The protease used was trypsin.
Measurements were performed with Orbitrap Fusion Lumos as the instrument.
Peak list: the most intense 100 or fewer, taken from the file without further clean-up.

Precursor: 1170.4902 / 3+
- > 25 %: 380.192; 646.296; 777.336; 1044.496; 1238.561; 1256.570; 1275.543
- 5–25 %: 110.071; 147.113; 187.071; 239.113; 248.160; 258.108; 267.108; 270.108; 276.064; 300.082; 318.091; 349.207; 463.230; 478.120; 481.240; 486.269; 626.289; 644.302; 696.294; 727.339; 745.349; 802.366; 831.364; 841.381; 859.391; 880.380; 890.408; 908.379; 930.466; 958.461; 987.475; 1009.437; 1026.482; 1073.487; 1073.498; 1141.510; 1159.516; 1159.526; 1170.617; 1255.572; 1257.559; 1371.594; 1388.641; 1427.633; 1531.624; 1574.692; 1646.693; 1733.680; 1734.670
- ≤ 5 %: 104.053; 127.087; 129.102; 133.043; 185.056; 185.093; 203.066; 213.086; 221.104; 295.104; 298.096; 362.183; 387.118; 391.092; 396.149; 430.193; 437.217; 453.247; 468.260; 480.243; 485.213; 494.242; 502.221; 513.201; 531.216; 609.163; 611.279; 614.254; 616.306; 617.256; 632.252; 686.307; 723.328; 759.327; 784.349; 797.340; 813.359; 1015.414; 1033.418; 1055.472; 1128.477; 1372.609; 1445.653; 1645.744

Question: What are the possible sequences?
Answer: IEHTYTGGVDSDLGEAMSDC[Carbamidomethyl]DPDGPLMC[Carbamidomethyl]HTTK, probability 0.99

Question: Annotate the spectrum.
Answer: immonium M = 104.05, immonium H = 110.07, y1-H2O = 129.10, immonium C(cam) = 133.04, y1 = 147.11, int DS-H2O = 185.06, int DP-CO = 185.09, int GE = 187.07, int DS = 203.07, int DP = 213.09, int HT-H2O = 221.10, int HT = 239.11, y2 = 248.16, int GEA = 258.11, int EH = 267.11, int PDG = 270.11, int DC[Carbamidomethyl] = 276.06, int C[Carbamidomethyl]H = 298.10, int DSD-H2O = 300.08, int DSD = 318.09, y3 = 349.21, b3-H2O = 362.18, b3 = 380.19, int DC[Carbamidomethyl]D = 391.09, b8++ = 430.19, a4 = 453.25, b4-H2O = 463.23, y4-H2O = 468.26, int SDC[Carbamidomethyl]D = 478.12, int PDGPL = 480.24, b4 = 481.24, y4 = 486.27, y8++ = 494.24, int EHTY = 531.22, a5 = 616.31, b5-H2O = 626.29, b5 = 644.30, y5 = 646.30, y12++ = 686.31, b14++ = 723.33, b6-H2O = 727.34, b6 = 745.35, y6-H2O = 759.33, y6 = 777.34, b7-H2O = 784.35, b7 = 802.37, b8-H2O = 841.38, b8 = 859.39, y7 = 890.41, a9 = 930.47, b9 = 958.46, y8 = 987.48, y9-H2O = 1026.48, y9 = 1044.50, b10-H2O = 1055.47, b10 = 1073.49, y10-H2O = 1141.51, y10 = 1159.53, y11-H2O = 1238.56, y11 = 1256.57, b12 = 1275.54, y12 = 1371.59, y12 isotope = 1372.61, b13 = 1388.64, b14-H2O = 1427.63, b14 = 1445.65, y13 = 1531.62, b15 = 1574.69, b16 = 1645.74, y15 = 1733.68, y15 isotope = 1734.67

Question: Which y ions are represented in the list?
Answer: y1, y2, y3, y4, y5, y6, y7, y8, y9, y10, y11, y12, y13 and y15.

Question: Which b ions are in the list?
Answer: b3, b4, b5, b6, b7, b8, b9, b10, b12, b13, b14, b15 and b16.

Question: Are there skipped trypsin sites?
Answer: None were missed.